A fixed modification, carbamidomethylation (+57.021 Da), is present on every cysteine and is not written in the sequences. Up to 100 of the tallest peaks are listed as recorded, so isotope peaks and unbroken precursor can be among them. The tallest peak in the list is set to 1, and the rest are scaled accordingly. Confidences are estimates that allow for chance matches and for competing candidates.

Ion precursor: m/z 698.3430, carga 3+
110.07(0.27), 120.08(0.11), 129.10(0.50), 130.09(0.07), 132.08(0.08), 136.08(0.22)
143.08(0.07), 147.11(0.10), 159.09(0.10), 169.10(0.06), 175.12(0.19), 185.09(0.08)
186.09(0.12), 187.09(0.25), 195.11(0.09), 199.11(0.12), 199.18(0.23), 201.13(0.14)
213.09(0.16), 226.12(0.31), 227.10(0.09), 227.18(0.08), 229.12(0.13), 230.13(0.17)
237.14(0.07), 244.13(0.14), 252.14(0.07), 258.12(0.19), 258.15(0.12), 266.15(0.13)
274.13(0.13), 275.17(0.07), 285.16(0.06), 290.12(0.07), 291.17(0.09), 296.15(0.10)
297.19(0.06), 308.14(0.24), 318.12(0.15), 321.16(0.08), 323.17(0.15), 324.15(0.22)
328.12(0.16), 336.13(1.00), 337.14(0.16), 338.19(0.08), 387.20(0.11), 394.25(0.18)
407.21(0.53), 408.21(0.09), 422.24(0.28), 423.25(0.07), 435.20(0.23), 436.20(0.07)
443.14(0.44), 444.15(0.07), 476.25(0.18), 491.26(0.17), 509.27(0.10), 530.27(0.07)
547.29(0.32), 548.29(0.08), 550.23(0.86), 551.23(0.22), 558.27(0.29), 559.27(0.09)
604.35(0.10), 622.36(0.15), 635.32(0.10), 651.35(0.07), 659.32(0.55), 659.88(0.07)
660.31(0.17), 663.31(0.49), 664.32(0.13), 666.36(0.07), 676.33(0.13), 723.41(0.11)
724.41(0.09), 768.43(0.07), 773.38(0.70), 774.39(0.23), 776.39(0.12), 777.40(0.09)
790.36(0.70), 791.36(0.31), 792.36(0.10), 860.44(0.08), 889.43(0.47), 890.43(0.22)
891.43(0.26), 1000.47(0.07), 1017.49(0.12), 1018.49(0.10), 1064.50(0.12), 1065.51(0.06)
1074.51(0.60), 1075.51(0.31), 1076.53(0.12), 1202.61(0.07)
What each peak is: 175.12 [y1 +R] | 338.19 [y2 +Y] | 558.27 [y4 +GY] | 659.32 [y5 +T] | 790.36 [y6 +M] | 889.43 [y7 +V] | 1017.49 [y8 +Q] | 1074.51 [y9 +G] | 1202.61 [y10 +K] | 336.13 [b3 +(pyro)-QSH] | 435.20 [b4 +V] | 550.23 [b5 +D] | 663.31 [b6 +L] | 776.39 [b7 +L] | 891.43 [b8 +D] | 321.16 [y2-NH3] | 1000.47 [y8-NH3] | 318.12 [b3-H2O] | 530.27 [b10-NH3++] | 308.14 [a3] | 407.21 [a4] | 635.32 [a6] | 186.09 [int(GQ)] | 199.18 [int(LL-CO)] | 201.13 [int(DL-CO)] | 227.18 [int(LL)] | 229.12 [int(DL)] | 237.14 [int(HV)] | 244.13 [int(DK)] | 285.16 [int(GQV)] | 110.07 [Imm-H] | 136.08 [Imm-Y] | 337.14 [b3 M+1] | 408.21 [a4 M+1] | 436.20 [b4 M+1] | 551.23 [b5 M+1] | 559.27 [y4 M+1] | 664.32 [b6 M+1] | 777.40 [b7 M+1] | 791.36 [y6 M+1] | 792.36 [y6 M+2] | 890.43 [y7 M+1] | 1018.49 [y8 M+1] | 1075.51 [y9 M+1]
First choice: (pyro)-QSHVDLLDKGQVMTGYYR
Probability correct: 99%
Modified residues: cyclisation to pyroglutamate on the N-terminus
Chemical formula: C92H141N25O29S
Calculated monoisotopic mass: 2092.0048 Da
Error: +1.1 ppm
Explained intensity: 56%
Backbone bonds with an ion: 14 of 17
From protein: Neuronal PAS domain-containing protein 1 (NPAS1, Q99742)
Position in protein: 352-369
Taxon: Homo sapiens
Residues the ladder does not order: Q1-H3, G15-Y16

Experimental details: Taxonomy: Homo sapiens. The protease used was trypsin. For these spectra the fragmentation method was HCD.